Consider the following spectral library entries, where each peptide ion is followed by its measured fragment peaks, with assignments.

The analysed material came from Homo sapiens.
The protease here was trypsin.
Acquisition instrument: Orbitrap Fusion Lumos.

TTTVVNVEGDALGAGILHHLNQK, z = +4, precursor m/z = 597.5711
- 157.134; 8
- 171.076; 8
- 171.112; 9
- 173.128; 21
- 186.123; 24
- 199.181; 11
- 201.123; 16
- 205.118; 26
- 213.085; 8
- 214.118; 13
- 217.081; 18
- 219.147; 7
- 227.176; 7
- 247.145; 7
- 249.159; 84
- 277.154; 52
- 286.140; 17 b3-H2O
- 299.172; 8 int LGAG
- 343.232; 14
- 361.189; 10
- 376.225; 11
- 385.208; 9 b4-H2O
- 403.218; 12 b4
- 444.281; 12
- 466.263; 11
- 484.273; 10 b5-H2O
- 502.292; 11 b5
- 530.307; 8 y9(2+)
- 530.811; 10
- 573.324; 11
- 594.337; 48 y11(2+)
- 601.317; 9
- 616.333; 12 b6
- 627.359; 11
- 639.357; 11 y5
- 644.824; 11
- 645.337; 8
- 650.877; 14 y12(2+)
- 672.391; 28
- 686.395; 9 y13(2+)
- 686.901; 9 y13(2+) iso1
- 689.384; 9
- 722.432; 9
- 730.856; 14
- 731.368; 14
- 757.918; 12
- 772.414; 31 y15(2+)
- 772.920; 34 y15(2+) iso1
- 776.415; 23 y6
- 787.897; 11
- 819.459; 67
- 821.476; 11
- 827.915; 8
- 836.945; 12 y16(2+)
- 842.472; 9
- 878.521; 30
- 889.501; 10 y7
- 918.528; 100
- 967.502; 8
- 981.525; 13
- 991.603; 25
- 1059.604; 10 y9
- 1187.665; 8 y11
- 1188.655; 11
Assignment confidence: 0.99